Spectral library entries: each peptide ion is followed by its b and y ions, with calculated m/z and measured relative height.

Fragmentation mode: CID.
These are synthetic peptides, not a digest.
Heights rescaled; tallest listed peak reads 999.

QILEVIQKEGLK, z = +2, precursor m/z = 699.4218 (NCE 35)
242.15 ... 116 [b_2]
260.20 ... 29 [y_2]
317.22 ... 277 [y_3]
351.71 ... 2 [y_6²⁺]
355.23 ... 114 [b_3]
408.25 ... 4 [y_7²⁺]
446.26 ... 246 [y_4]
457.79 ... 144 [y_8²⁺]
484.28 ... 115 [b_4]
522.31 ... 95 [y_9²⁺]
541.32 ... 10 [b_9²⁺]
569.83 ... 28 [b_10²⁺]
574.36 ... 318 [y_5]
578.85 ... 660 [y_10²⁺]
583.34 ... 180 [b_5]
626.37 ... 172 [b_11²⁺]
635.39 ... 203 [y_11²⁺]
696.43 ... 2 [b_6]
702.41 ... 41 [y_6]
815.50 ... 999 [y_7]
824.49 ... 109 [b_7]
914.57 ... 638 [y_8]
952.58 ... 36 [b_8]
1043.61 ... 543 [y_9]
1081.63 ... 181 [b_9]
1138.65 ... 71 [b_10]
1156.69 ... 742 [y_10]
1251.73 ... 180 [b_11]
1269.78 ... 75 [y_11]

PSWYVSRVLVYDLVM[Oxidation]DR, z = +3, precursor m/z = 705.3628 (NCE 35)
219.09 ... 2 [y_3²⁺]
268.63 ... 2 [y_4²⁺]
290.15 ... 35 [y_2]
325.17 ... 15 [y_5²⁺]
371.17 ... 76 [b_3]
382.68 ... 7 [y_6²⁺]
437.18 ... 294 [y_3]
438.72 ... 326 [b_7²⁺]
464.22 ... 119 [y_7²⁺]
488.26 ... 567 [b_8²⁺]
513.75 ... 38 [y_8²⁺]
534.23 ... 78 [b_4]
536.25 ... 776 [y_4]
544.80 ... 509 [b_9²⁺]
570.29 ... 62 [y_9²⁺]
594.33 ... 639 [b_10²⁺]
619.83 ... 23 [y_10²⁺]
633.30 ... 103 [b_5]
649.33 ... 415 [y_5]
675.86 ... 417 [b_11²⁺]
697.88 ... 64 [y_11²⁺]
720.34 ... 25 [b_6]
733.38 ... 630 [b_12²⁺]
741.39 ... 396 [y_12²⁺]
764.36 ... 589 [y_6]
789.92 ... 434 [b_13²⁺]
790.93 ... 633 [y_13²⁺]
839.45 ... 197 [b_14²⁺]
876.44 ... 82 [b_7]
912.97 ... 71 [b_15²⁺]
927.42 ... 999 [y_7]
975.50 ... 236 [b_8]
1009.01 ... 505 [y_16²⁺]
1026.49 ... 480 [y_8]
1088.59 ... 267 [b_9]
1139.58 ... 93 [y_9]
1187.66 ... 238 [b_10]
1238.64 ... 20 [y_10]
1350.72 ... 20 [b_11]
1394.75 ... 3 [y_11]
1465.75 ... 18 [b_12]
1578.83 ... 1 [b_13]
1580.85 ... 1 [y_13]

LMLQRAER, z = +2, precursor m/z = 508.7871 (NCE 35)
175.12 ... 397 [y_1]
245.13 ... 228 [b_2]
266.15 ... 10 [y_4²⁺]
304.16 ... 49 [y_2]
321.69 ... 15 [b_5²⁺]
330.18 ... 26 [y_5²⁺]
357.21 ... 20 [b_6²⁺]
358.22 ... 50 [b_3]
375.20 ... 189 [y_3]
386.72 ... 120 [y_6²⁺]
421.73 ... 15 [b_7²⁺]
452.25 ... 140 [y_7²⁺]
486.27 ... 67 [b_4]
531.30 ... 33 [y_4]
642.38 ... 403 [b_5]
659.36 ... 38 [y_5]
713.41 ... 124 [b_6]
772.44 ... 69 [y_6]
842.46 ... 999 [b_7]
903.48 ... 6 [y_7]

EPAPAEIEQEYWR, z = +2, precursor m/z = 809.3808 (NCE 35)
227.10 ... 1 [b_2]
298.14 ... 137 [b_3]
361.20 ... 148 [y_2]
395.19 ... 1 [b_4]
455.71 ... 1 [y_6²⁺]
466.23 ... 4 [b_5]
512.25 ... 3 [y_7²⁺]
524.26 ... 228 [y_3]
576.77 ... 4 [y_8²⁺]
595.27 ... 7 [b_6]
612.29 ... 5 [y_9²⁺]
653.30 ... 208 [y_4]
660.81 ... 999 [y_10²⁺]
696.33 ... 304 [y_11²⁺]
708.36 ... 14 [b_7]
744.86 ... 24 [y_12²⁺]
781.36 ... 265 [y_5]
837.40 ... 9 [b_8]
910.41 ... 745 [y_6]
965.46 ... 8 [b_9]
1023.49 ... 519 [y_7]
1094.50 ... 10 [b_10]
1152.53 ... 269 [y_8]
1223.57 ... 35 [y_9]
1257.56 ... 7 [b_11]
1320.62 ... 101 [y_10]
1391.66 ... 15 [y_11]
1443.64 ... 5 [b_12]
1488.71 ... 1 [y_12]

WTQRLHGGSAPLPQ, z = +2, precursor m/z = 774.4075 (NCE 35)
244.13 ... 402 [y_2]
288.13 ... 1 [b_2]
357.21 ... 18 [y_3]
416.19 ... 1 [b_3]
440.23 ... 2 [b_7²⁺]
454.27 ... 185 [y_4]
468.74 ... 3 [b_8²⁺]
512.26 ... 10 [b_9²⁺]
525.30 ... 74 [y_5]
547.78 ... 78 [b_10²⁺]
566.81 ... 3 [y_11²⁺]
572.29 ... 58 [b_4]
596.30 ... 93 [b_11²⁺]
612.34 ... 11 [y_6]
630.84 ... 45 [y_12²⁺]
652.85 ... 564 [b_12²⁺]
669.36 ... 32 [y_7]
681.37 ... 15 [y_13²⁺]
685.38 ... 128 [b_5]
701.37 ... 245 [b_13²⁺]
726.38 ... 141 [y_8]
822.44 ... 348 [b_6]
863.44 ... 117 [y_9]
879.46 ... 88 [b_7]
936.48 ... 55 [b_8]
976.52 ... 31 [y_10]
1023.51 ... 87 [b_9]
1094.55 ... 602 [b_10]
1132.62 ... 20 [y_11]
1191.60 ... 22 [b_11]
1260.68 ... 16 [y_12]
1304.69 ... 999 [b_12]
1361.73 ... 2 [y_13]
1401.74 ... 4 [b_13]

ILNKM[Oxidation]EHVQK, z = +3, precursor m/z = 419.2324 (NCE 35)
138.09 ... 1 [y_2²⁺]
147.11 ... 65 [y_1]
227.18 ... 113 [b_2]
235.16 ... 7 [b_4²⁺]
256.15 ... 15 [y_4²⁺]
275.17 ... 41 [y_2]
320.67 ... 15 [y_5²⁺]
341.22 ... 53 [b_3]
373.20 ... 18 [b_6²⁺]
374.24 ... 84 [y_3]
394.19 ... 110 [y_6²⁺]
441.73 ... 63 [b_7²⁺]
458.24 ... 97 [y_7²⁺]
469.31 ... 26 [b_4]
491.26 ... 72 [b_8²⁺]
511.30 ... 67 [y_4]
515.26 ... 999 [y_8²⁺]
555.29 ... 289 [b_9²⁺]
571.80 ... 846 [y_9²⁺]
616.35 ... 3 [b_5]
640.34 ... 13 [y_5]
745.39 ... 8 [b_6]
787.38 ... 14 [y_6]
882.45 ... 3 [b_7]
981.52 ... 8 [b_8]

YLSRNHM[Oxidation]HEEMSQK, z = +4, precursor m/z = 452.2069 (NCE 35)
147.11 ... 10 [y_1]
247.13 ... 10 [y_4²⁺]
260.65 ... 3 [b_4²⁺]
275.17 ... 12 [y_2]
277.15 ... 70 [b_2]
296.80 ... 1 [y_7³⁺]
306.81 ... 46 [b_7³⁺]
311.65 ... 9 [y_5²⁺]
345.81 ... 4 [y_8³⁺]
352.50 ... 9 [b_8³⁺]
362.20 ... 40 [y_3]
364.19 ... 11 [b_3]
376.17 ... 14 [y_6²⁺]
386.20 ... 23 [b_6²⁺]
391.50 ... 33 [y_9³⁺]
395.51 ... 29 [b_9³⁺]
429.51 ... 14 [y_10³⁺]
438.53 ... 46 [b_10³⁺]
459.72 ... 8 [b_7²⁺]
481.55 ... 14 [y_11³⁺]
482.21 ... 37 [b_11³⁺]
493.24 ... 26 [y_4]
510.56 ... 999 [y_12³⁺]
511.22 ... 352 [b_12³⁺]
518.22 ... 24 [y_8²⁺]
520.29 ... 162 [b_4]
528.25 ... 50 [b_8²⁺]
548.25 ... 504 [y_13³⁺]
553.90 ... 37 [b_13³⁺]
586.74 ... 12 [y_9²⁺]
592.77 ... 13 [b_9²⁺]
622.29 ... 21 [y_5]
634.33 ... 6 [b_5]
643.77 ... 14 [y_10²⁺]
657.29 ... 22 [b_10²⁺]
722.81 ... 14 [b_11²⁺]
751.33 ... 4 [y_6]
765.33 ... 1 [y_12²⁺]
766.32 ... 24 [b_12²⁺]
771.39 ... 2 [b_6]
888.39 ... 1 [y_7]
918.43 ... 2 [b_7]
1035.42 ... 1 [y_8]

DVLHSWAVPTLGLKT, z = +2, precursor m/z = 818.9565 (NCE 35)
248.16 ... 32 [y_2]
328.19 ... 10 [b_3]
361.24 ... 15 [y_3]
405.20 ... 14 [b_7²⁺]
418.27 ... 83 [y_4]
450.28 ... 3 [y_9²⁺]
465.25 ... 198 [b_4]
503.26 ... 5 [b_9²⁺]
531.35 ... 61 [y_5]
543.32 ... 12 [y_10²⁺]
552.28 ... 186 [b_5]
610.33 ... 237 [b_11²⁺]
632.40 ... 43 [y_6]
638.84 ... 48 [b_12²⁺]
655.37 ... 598 [y_12²⁺]
695.38 ... 55 [b_13²⁺]
711.91 ... 218 [y_13²⁺]
729.45 ... 999 [y_7]
738.36 ... 127 [b_6]
759.43 ... 412 [b_14²⁺]
761.44 ... 236 [y_14²⁺]
809.39 ... 989 [b_7]
828.52 ... 164 [y_8]
899.56 ... 355 [y_9]
908.46 ... 992 [b_8]
1005.52 ... 36 [b_9]
1085.64 ... 412 [y_10]
1106.56 ... 49 [b_10]
1172.67 ... 541 [y_11]
1219.65 ... 120 [b_11]
1276.67 ... 84 [b_12]
1309.73 ... 80 [y_12]
1389.75 ... 273 [b_13]
1422.81 ... 13 [y_13]
1517.85 ... 4 [b_14]

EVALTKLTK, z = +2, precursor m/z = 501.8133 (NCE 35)
147.11 ... 50 [y_1]
229.12 ... 148 [b_2]
245.17 ... 15 [y_4²⁺]
248.16 ... 111 [y_2]
295.70 ... 2 [y_5²⁺]
300.16 ... 189 [b_3]
352.24 ... 95 [y_6²⁺]
361.24 ... 135 [y_3]
378.24 ... 38 [b_7²⁺]
387.76 ... 635 [y_7²⁺]
413.24 ... 69 [b_4]
428.76 ... 65 [b_8²⁺]
437.29 ... 619 [y_8²⁺]
489.34 ... 288 [y_4]
514.29 ... 29 [b_5]
590.39 ... 984 [y_5]
642.38 ... 86 [b_6]
703.47 ... 483 [y_6]
755.47 ... 66 [b_7]
774.51 ... 999 [y_7]
856.51 ... 256 [b_8]
873.58 ... 36 [y_8]